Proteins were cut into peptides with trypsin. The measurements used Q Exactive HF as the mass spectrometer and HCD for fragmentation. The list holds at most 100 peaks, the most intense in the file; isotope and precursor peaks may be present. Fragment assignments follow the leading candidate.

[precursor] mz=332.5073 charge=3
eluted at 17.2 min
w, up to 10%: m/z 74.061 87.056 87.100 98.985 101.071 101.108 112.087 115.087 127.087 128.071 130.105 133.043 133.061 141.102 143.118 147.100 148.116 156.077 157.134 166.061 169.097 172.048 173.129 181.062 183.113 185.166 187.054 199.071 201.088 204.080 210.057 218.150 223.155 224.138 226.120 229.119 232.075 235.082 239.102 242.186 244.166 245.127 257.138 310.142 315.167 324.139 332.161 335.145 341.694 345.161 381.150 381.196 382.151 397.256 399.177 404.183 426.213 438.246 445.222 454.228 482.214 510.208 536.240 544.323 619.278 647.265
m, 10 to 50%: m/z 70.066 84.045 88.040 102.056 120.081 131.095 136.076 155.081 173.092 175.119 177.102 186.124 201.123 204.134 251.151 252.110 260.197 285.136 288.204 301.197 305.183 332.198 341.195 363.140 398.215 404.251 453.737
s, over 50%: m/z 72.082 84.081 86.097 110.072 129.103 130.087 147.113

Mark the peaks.
147.113 y1 +K, 74.061 y1++, 260.197 y2 +L, 397.256 y3 +H, 544.323 y4 +F, 341.195 y5++ +H, 398.215 y6++ +N, 201.088 b2 +AE, 129.103 y1-H2O, 130.087 y1-NH3, 242.186 y2-H2O, 453.737 y7-H2O++, 454.228 y7-NH3++, 173.092 a2, 363.140 internal-ENH-H2O, 381.150 internal-ENH, 399.177 internal-NHF, 536.240 internal-NHFH, 84.045 immonium E-H2O, 84.081 immonium K-NH3, 86.097 immonium L/I, 87.056 immonium N, 101.108 immonium K, 102.056 immonium E, 110.072 immonium H, 120.081 immonium F, 87.100 immonium L/I isotope, 130.105 y1-H2O isotope, 148.116 y1 isotope, 341.694 y5++ isotope

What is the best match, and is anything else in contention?
AENHFHLK
Certainty: near certain

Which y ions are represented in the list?
y1, y2, y3, y4, y5 and y6.